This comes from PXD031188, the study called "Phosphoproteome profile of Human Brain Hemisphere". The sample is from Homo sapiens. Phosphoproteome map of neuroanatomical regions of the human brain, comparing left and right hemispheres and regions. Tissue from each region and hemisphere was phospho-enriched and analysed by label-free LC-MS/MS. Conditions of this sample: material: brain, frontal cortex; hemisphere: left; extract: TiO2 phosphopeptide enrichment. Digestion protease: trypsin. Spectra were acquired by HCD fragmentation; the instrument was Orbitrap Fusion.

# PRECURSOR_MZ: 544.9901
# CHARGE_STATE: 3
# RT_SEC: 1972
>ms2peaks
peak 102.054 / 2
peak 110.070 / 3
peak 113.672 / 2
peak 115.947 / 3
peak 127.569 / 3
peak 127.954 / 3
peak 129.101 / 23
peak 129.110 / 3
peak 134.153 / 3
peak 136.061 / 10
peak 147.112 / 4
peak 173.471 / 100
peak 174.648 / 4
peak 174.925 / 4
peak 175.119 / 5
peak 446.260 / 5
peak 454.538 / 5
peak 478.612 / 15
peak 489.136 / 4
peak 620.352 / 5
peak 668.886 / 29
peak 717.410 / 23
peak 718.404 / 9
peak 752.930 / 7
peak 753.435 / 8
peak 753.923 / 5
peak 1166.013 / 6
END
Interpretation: KAPPSQPPRIISSVR
Reliability: 0.90
Not ruled out: -
Modified residues: none | Elemental formula: C72H125N23O20 | Error: +0.8 ppm | Intensity explained: 33% | Bond coverage: 5 of 14 | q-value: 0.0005 | Protein: Contactin-1 (CNTN1, Q12860) | Position in protein: 902-916 | Protein's organism: Homo sapiens
Explained peaks:
y12^2+ 668.886
y13^2+ 717.410
y13^3+ 478.612
y14^2+ isotope 753.435
y14^2+ 752.930
y12^3+ 446.260
y11^2+ 620.352
y1 175.119